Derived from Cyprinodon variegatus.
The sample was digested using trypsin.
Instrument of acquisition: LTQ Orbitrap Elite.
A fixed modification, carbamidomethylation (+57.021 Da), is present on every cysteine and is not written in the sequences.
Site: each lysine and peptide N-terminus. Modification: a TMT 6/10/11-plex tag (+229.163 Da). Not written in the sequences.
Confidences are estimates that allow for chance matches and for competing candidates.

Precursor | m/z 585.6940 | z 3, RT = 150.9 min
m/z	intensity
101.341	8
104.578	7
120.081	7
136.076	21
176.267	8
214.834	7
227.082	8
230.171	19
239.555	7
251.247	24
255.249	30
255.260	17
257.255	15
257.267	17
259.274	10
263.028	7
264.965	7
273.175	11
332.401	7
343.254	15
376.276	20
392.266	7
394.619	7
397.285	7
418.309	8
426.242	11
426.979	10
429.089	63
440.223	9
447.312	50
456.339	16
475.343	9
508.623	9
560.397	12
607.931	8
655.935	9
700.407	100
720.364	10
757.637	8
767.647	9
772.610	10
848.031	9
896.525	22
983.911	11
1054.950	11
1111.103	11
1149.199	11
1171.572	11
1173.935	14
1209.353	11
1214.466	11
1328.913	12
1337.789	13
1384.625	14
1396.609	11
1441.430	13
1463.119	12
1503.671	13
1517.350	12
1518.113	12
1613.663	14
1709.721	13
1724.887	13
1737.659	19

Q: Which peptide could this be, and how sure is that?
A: LLEDPVVAEIAK
ID confidence: firm, 99%

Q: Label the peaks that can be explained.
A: 376.276 is y1 | 447.312 is y2 | 560.397 is y3 | 343.254 is b1 | 456.339 is b2 | 700.407 is b4 | 896.525 is b6 | 230.171 is cleaved tag